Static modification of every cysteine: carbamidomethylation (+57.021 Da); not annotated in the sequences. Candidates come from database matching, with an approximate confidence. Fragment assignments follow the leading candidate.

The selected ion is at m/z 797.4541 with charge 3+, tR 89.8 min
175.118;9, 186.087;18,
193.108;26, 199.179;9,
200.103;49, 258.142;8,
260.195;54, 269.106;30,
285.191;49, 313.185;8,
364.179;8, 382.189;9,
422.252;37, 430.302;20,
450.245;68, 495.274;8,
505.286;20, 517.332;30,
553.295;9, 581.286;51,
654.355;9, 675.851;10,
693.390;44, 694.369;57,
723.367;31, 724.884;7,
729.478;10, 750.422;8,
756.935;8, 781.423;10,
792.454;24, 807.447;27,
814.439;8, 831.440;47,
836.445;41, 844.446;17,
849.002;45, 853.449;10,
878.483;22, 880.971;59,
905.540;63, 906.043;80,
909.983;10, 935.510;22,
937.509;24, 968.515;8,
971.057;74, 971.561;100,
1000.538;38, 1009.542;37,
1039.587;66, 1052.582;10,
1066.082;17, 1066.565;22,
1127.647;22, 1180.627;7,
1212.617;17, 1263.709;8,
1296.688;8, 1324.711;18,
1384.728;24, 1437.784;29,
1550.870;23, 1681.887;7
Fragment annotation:
200.103	b3
258.142	internal ISG
260.195	y2
269.106	internal HM
285.191	a4
313.185	b4
382.189	internal IHM
422.252	a5
430.302	y4
450.245	b5
495.274	internal IHMI
517.332	y5
581.286	b6
694.369	b7
729.478	y7
756.935	y14²⁺
792.454	y15²⁺
807.447	b8
831.440	b16²⁺
849.002	y16²⁺
878.483	b9
880.971	b17²⁺
905.540	y17²⁺
906.043	y17²⁺ isotope
937.509	b18²⁺
971.057	y18²⁺
971.561	y18²⁺ isotope
1000.538	b20-H2O²⁺
1009.542	b20²⁺
1039.587	y19²⁺
1066.082	b21²⁺
1127.647	y11
1263.709	b12
Candidate: AAGIHMILATQRPSVDVISGLIK
Match confidence: firm
Competing matches: nothing close
Formula: C106H184N30O30S | Mass error: -4.6 ppm | Matched intensity: 71% | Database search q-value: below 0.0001 | Protein's organism: Streptococcus mutans | Measured neutral mass: 2389.340 Da

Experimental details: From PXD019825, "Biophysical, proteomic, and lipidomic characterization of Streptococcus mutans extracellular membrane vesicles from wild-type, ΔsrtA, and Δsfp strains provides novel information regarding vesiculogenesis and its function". The sample under study is from Streptococcus mutans serotype C. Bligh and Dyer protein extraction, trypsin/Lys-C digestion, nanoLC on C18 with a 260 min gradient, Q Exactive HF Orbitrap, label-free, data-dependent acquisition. Sample conditions: material: cytoplasmic membrane; medium: Terleckyj defined medium; genotype: srtA deletion. The protein sample was treated with trypsin for digestion. Data were collected on Q Exactive HF.